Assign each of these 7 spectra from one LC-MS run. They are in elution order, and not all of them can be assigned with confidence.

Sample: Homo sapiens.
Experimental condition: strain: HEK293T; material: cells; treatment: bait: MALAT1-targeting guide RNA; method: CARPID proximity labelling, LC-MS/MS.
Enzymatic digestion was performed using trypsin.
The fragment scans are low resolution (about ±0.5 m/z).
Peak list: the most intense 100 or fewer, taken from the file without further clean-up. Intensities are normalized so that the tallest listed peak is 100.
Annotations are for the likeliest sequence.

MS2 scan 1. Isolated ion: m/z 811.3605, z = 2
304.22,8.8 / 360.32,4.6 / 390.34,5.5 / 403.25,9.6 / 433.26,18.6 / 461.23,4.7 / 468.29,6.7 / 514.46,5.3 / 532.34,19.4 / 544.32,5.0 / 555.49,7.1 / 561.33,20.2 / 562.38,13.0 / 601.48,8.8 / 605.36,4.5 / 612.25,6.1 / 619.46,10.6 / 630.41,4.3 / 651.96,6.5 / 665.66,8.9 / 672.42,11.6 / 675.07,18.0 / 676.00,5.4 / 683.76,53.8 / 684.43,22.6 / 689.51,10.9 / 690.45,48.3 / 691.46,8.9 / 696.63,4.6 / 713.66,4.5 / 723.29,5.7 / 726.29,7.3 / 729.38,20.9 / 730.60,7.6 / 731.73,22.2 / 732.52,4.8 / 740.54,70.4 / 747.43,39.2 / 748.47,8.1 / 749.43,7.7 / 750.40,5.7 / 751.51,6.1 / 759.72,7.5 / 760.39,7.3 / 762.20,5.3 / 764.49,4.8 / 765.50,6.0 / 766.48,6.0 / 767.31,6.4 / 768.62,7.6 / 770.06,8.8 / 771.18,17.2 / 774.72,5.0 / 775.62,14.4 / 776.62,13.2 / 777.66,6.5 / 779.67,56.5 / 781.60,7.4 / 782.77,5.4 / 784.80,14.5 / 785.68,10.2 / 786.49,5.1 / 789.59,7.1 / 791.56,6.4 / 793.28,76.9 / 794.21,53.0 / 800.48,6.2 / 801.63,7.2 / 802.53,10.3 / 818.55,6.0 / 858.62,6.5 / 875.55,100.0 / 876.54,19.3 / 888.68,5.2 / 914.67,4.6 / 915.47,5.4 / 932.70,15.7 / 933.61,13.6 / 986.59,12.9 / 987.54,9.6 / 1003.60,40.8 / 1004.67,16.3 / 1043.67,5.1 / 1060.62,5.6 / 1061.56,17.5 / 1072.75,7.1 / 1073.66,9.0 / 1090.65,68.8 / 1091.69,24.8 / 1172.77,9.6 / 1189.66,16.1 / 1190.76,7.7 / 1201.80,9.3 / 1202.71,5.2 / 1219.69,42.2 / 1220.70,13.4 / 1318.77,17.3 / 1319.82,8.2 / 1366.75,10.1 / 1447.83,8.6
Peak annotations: 304.22 is y2, 403.25 is b4, 433.26 is y3, 514.46 is b5-H2O, 532.34 is b5, 544.32 is y4-NH3, 561.33 is y4, 601.48 is b6-H2O or y10-H2O^2, 619.46 is b6, 672.42 is y5-H2O, 675.07 is y11-H2O^2, 683.76 is y11^2, 690.45 is y5, 691.46 is y5 iso1, 729.38 is b7-H2O, 740.54 is y12^2, 747.43 is b7, 748.47 is b7 iso1, 800.48 is y6-H2O, 802.53 is precursor-H2O^2, 818.55 is y6, 875.55 is y7, 876.54 is y7 iso1, 914.67 is b9-H2O, 915.47 is b9-NH3, 932.70 is b9, 986.59 is y8-NH3, 987.54 is y8-NH3 iso1, 1003.60 is y8, 1004.67 is y8 iso1, 1043.67 is b10-H2O, 1061.56 is b10, 1090.65 is y9, 1091.69 is y9 iso1, 1189.66 is b11, 1190.76 is b11 iso1, 1219.69 is y10, 1220.70 is y10 iso1, 1318.77 is b12, 1319.82 is b12 iso1, 1366.75 is y11, 1447.83 is b13
Proposed sequence: AALM[Oxidation]ESQGQQ[Deamidated]QEER
Est. probability: 0.60
Close rivals: AALM[Oxidation]ESQGQQQ[Deamidated]EER [0.25]; AALM[Oxidation]ESQGQ[Deamidated]QQEER [0.10]

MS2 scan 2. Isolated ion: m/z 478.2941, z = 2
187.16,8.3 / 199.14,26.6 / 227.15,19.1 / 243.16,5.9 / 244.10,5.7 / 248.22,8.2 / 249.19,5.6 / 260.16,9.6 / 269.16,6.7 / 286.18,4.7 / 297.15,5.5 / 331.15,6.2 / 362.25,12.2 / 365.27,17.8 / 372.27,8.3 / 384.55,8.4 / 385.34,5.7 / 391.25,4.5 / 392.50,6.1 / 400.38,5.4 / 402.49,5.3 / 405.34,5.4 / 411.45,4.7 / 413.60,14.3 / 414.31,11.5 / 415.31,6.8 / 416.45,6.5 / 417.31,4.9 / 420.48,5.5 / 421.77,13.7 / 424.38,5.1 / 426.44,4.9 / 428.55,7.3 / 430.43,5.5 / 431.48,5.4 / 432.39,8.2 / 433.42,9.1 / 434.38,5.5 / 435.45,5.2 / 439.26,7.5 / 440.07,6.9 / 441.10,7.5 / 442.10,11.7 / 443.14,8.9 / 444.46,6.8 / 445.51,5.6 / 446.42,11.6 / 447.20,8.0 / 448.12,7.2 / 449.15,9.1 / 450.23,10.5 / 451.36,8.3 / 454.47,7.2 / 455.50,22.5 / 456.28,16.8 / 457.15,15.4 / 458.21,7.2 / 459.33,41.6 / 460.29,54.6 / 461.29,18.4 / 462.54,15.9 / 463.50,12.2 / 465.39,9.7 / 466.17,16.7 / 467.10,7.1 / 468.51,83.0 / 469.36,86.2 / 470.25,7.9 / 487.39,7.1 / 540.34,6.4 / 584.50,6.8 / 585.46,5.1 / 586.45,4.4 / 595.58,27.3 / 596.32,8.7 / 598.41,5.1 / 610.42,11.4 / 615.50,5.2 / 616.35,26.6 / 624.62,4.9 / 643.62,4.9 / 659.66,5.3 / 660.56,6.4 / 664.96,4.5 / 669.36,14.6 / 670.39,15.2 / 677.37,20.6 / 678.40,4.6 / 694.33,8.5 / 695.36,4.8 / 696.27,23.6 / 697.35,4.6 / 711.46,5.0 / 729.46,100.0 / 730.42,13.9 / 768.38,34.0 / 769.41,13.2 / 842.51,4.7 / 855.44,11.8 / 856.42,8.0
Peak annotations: 199.14 is a2, 227.15 is b2, 365.27 is y6^2, 372.27 is y3, 421.77 is y7^2, 487.39 is y4, 584.50 is b5, 598.41 is y5-H2O, 616.35 is y5, 711.46 is y6-H2O, 729.46 is y6, 730.42 is y6 iso1, 842.51 is y7
Proposed sequence: IIIEN[Deamidated]KPK
Est. probability: 0.99
Close rivals: none found
Chemical formula: C44H78N10O13
Precursor mass error: -1.4 ppm
Matched intensity: 20%

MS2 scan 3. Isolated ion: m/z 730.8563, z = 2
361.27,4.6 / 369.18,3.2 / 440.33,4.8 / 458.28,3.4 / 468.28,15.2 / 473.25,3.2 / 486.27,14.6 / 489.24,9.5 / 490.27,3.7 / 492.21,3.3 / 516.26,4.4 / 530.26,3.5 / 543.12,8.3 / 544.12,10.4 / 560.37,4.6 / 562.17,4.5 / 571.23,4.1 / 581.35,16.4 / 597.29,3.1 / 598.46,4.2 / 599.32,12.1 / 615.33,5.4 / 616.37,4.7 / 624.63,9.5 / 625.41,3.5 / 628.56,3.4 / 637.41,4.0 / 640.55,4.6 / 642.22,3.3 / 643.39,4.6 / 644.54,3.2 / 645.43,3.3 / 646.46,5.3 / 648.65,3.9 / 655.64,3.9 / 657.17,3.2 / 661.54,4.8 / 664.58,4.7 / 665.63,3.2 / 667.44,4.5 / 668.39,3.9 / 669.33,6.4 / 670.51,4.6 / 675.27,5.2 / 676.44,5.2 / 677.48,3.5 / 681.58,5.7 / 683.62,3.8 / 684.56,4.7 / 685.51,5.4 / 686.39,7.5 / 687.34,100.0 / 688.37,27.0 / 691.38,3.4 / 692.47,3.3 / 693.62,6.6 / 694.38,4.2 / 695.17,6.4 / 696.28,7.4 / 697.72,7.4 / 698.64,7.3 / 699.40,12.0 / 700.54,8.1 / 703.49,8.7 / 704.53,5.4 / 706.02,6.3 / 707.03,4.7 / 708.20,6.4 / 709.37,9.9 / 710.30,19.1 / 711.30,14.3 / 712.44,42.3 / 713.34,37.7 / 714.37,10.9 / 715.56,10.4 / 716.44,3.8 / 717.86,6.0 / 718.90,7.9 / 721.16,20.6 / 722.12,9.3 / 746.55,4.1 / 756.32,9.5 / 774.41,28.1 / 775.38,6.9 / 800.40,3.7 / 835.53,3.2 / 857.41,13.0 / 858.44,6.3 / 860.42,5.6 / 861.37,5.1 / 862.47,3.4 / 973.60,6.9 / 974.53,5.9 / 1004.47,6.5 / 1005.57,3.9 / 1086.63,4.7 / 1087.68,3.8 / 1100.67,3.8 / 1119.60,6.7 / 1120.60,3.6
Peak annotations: 361.27 is y3, 489.24 is y5, 490.27 is y5 iso1, 624.63 is y12^2, 669.33 is y7-H2O, 687.34 is y7, 688.37 is y7 iso1, 756.32 is b7-H2O, 774.41 is b7, 775.38 is b7 iso1, 800.40 is y8, 857.41 is y9, 858.44 is y9 iso1, 1004.47 is y10, 1005.57 is y10 iso1, 1100.67 is b11, 1119.60 is y11, 1120.60 is y11 iso1
Proposed sequence: VLQ[Deamidated]DM[Oxidation]GLPTGAEGR
Est. probability: 0.95
Close rivals: none found
Chemical formula: C60H101N17O23S
Precursor mass error: +0.2 ppm
Matched intensity: 30%

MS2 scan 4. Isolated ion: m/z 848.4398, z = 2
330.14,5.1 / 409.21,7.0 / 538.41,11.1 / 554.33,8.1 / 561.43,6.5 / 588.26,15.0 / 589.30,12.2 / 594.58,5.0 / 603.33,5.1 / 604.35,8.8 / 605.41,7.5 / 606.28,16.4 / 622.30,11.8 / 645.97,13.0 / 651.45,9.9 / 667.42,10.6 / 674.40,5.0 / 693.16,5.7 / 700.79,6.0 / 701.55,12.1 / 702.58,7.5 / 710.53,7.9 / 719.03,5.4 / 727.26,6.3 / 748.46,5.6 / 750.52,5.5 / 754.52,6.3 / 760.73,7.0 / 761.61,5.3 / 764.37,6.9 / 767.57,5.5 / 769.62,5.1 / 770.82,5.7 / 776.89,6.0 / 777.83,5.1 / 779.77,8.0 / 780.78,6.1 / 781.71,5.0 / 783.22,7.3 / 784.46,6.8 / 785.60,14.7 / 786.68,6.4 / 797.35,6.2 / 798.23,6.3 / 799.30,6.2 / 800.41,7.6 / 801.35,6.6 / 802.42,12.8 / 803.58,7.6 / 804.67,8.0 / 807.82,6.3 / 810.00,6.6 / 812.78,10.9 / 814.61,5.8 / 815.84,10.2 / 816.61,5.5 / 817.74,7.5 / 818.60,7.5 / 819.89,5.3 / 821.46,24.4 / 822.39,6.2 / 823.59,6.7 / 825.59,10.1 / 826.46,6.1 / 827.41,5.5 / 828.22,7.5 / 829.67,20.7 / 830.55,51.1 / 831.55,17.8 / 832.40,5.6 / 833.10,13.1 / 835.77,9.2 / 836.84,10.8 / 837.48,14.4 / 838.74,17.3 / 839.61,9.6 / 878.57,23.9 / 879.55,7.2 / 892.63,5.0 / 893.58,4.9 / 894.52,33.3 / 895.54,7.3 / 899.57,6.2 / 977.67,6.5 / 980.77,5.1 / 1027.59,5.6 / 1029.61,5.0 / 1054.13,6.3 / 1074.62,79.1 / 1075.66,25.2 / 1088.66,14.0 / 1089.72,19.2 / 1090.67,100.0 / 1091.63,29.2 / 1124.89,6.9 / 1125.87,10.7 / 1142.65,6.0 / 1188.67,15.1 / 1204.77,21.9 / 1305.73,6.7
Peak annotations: 409.21 is y3, 538.41 is y4, 588.26 is b5-H2O, 606.28 is b5, 651.45 is y5, 701.55 is b6-H2O or y13-H2O^2, 764.37 is y6, 800.41 is b7-H2O, 821.46 is y7, 822.39 is y7 iso1, 878.57 is y8, 879.55 is y8 iso1, 977.67 is y9, 1027.59 is b10-H2O, 1090.67 is y10, 1091.63 is y10 iso1, 1204.77 is y11, 1305.73 is y12
Proposed sequence: YLNTNP[Oxidation]VGGLLEYAR
Est. probability: 0.70
Close rivals: none found

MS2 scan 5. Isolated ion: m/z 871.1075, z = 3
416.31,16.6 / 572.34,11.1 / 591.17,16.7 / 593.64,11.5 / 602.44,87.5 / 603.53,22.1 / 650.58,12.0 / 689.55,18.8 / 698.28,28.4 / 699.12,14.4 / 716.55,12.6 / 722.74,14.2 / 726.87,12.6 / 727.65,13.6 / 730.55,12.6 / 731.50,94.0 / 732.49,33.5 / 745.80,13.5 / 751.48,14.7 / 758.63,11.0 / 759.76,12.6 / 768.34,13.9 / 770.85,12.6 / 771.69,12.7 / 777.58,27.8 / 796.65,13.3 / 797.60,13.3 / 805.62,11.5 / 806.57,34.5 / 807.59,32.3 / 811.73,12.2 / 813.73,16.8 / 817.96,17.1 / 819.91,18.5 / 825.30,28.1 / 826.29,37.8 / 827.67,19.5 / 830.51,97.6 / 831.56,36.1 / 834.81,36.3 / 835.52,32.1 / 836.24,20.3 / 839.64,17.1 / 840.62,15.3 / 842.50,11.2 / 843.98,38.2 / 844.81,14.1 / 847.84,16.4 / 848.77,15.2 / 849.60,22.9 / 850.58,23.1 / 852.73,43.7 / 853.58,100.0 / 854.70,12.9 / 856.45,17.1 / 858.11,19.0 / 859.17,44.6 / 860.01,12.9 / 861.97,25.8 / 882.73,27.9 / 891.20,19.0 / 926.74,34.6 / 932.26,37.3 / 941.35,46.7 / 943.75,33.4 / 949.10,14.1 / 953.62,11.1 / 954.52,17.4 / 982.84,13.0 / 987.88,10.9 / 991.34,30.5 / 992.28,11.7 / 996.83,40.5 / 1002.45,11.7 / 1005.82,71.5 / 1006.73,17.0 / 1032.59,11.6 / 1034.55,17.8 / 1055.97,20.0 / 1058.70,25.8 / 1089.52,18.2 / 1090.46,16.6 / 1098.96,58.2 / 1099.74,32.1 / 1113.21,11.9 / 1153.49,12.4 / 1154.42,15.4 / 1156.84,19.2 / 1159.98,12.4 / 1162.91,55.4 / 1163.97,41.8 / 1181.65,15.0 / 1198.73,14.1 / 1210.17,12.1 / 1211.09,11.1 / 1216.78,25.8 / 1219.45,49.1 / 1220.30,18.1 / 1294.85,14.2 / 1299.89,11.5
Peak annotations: 416.31 is y3, 602.44 is y4, 603.53 is y4 iso1, 726.87 is b13^2, 731.50 is y5, 732.49 is y5 iso1, 777.58 is b14^2, 830.51 is y6, 831.56 is y6 iso1, 834.81 is b15^2, 941.35 is b17^2, 943.75 is y7, 1005.82 is b18^2, 1034.55 is b9, 1058.70 is y8, 1098.96 is b19^2, 1162.91 is b20^2, 1181.65 is b10, 1198.73 is y10-H2O, 1216.78 is y10, 1219.45 is b21^2, 1294.85 is b11
Proposed sequence: LQ[Deamidated]VEHPVTEM[Oxidation]ITGTDLVEWQLR
Est. probability: 0.90
Close rivals: none found
Chemical formula: C115H183N29O38S
Precursor mass error: +0.3 ppm
Matched intensity: 36%

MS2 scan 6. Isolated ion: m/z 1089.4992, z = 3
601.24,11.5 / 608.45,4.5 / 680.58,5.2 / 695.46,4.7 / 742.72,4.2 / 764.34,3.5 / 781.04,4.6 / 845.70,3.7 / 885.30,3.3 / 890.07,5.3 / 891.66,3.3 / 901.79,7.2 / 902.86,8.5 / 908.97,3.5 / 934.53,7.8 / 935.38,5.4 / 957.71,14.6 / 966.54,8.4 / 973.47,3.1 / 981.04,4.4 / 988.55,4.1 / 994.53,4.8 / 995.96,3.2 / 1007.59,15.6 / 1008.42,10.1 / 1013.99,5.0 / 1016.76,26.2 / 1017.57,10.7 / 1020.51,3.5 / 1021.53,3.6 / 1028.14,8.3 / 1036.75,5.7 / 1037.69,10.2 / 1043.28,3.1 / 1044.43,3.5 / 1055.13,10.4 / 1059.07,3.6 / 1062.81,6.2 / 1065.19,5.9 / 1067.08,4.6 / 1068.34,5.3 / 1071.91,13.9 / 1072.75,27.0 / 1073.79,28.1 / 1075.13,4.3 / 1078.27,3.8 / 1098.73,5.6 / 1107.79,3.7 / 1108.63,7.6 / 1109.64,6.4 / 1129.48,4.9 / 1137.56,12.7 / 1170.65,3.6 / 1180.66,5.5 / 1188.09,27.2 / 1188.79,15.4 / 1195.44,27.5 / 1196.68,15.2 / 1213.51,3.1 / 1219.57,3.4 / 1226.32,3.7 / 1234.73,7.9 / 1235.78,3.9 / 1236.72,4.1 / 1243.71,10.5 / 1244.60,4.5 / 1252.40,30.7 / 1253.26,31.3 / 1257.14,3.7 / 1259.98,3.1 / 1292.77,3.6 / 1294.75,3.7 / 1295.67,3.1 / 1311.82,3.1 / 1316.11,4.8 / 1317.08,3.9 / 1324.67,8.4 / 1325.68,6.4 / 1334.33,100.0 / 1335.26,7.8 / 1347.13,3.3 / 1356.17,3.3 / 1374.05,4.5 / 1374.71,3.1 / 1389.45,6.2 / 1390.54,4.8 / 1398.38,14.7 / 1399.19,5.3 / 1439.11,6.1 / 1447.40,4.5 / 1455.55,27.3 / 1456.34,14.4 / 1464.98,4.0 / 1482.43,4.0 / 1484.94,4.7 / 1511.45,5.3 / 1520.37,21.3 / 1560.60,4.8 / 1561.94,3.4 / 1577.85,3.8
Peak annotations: 601.24 is y6-H2O, 934.53 is y9, 935.38 is y9 iso1, 966.54 is y18^2, 1016.76 is y19^2, 1021.53 is y10, 1073.79 is y20^2, 1108.63 is y11, 1109.64 is y11 iso1, 1137.56 is y21^2, 1188.09 is y22^2, 1195.44 is y12 or b21^2, 1243.71 is y23-H2O^2, 1252.40 is y23^2, 1294.75 is y13, 1295.67 is y13 iso1, 1324.67 is b23^2, 1334.33 is y24^2, 1398.38 is y25^2, 1455.55 is y26^2, 1577.85 is b13
Proposed sequence: DIENQYETQITQ[Deamidated]IEHEVSSSGQ[Deamidated]EVQSSAK
Est. probability: 0.80
Close rivals: DIENQYETQ[Deamidated]ITQIEHEVSSSGQ[Deamidated]EVQSSAK [0.10]

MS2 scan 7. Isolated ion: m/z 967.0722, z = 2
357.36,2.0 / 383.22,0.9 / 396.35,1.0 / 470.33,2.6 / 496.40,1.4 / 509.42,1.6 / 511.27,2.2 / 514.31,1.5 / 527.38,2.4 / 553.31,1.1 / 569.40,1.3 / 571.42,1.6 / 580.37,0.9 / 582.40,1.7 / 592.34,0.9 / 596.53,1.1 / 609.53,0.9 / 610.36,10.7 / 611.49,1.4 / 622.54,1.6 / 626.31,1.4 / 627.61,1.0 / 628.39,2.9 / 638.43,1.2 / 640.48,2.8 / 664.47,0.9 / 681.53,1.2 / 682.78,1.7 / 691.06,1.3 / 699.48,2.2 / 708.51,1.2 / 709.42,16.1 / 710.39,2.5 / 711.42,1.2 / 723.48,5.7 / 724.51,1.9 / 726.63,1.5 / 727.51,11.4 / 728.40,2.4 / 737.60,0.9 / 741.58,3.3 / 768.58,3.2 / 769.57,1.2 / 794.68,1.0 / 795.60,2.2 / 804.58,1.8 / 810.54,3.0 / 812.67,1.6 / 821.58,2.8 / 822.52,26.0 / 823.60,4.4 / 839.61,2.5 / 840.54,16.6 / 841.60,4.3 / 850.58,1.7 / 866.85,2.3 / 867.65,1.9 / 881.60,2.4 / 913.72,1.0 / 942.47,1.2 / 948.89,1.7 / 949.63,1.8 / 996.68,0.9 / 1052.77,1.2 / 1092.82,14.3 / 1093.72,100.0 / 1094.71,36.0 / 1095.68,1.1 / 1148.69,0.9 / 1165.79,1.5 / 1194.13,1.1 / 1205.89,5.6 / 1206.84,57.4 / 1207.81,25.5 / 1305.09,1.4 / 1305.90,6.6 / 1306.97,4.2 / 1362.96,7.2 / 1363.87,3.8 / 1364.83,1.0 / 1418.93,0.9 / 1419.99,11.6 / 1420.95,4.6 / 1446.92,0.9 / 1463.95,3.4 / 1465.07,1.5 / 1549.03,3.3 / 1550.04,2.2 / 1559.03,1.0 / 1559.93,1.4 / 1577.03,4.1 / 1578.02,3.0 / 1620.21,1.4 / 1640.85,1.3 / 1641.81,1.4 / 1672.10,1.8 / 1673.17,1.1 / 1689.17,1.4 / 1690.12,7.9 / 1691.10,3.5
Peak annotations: 470.33 is y4, 610.36 is b7-H2O, 628.39 is b7, 640.48 is y6, 699.48 is a8, 709.42 is b8-H2O, 727.51 is b8, 728.40 is b8 iso1, 768.58 is y7, 769.57 is y7 iso1, 810.54 is y16^2, 822.52 is b9-H2O, 840.54 is b9, 841.60 is b9 iso1, 881.60 is y8, 1093.72 is y10, 1094.71 is y10 iso1, 1206.84 is y11, 1207.81 is y11 iso1, 1305.90 is y12, 1306.97 is y12 iso1, 1362.96 is y13, 1363.87 is y13 iso1, 1419.99 is y14, 1420.95 is y14 iso1, 1463.95 is b15, 1465.07 is b15 iso1, 1577.03 is b16, 1578.02 is b16 iso1, 1690.12 is b17, 1691.10 is b17 iso1
Proposed sequence: VTIAQ[Deamidated]GGVLPN[Deamidated]IQAVLLPK
Est. probability: 0.98
Close rivals: none found
Chemical formula: C89H153N21O26
Precursor mass error: +0.1 ppm
Matched intensity: 75%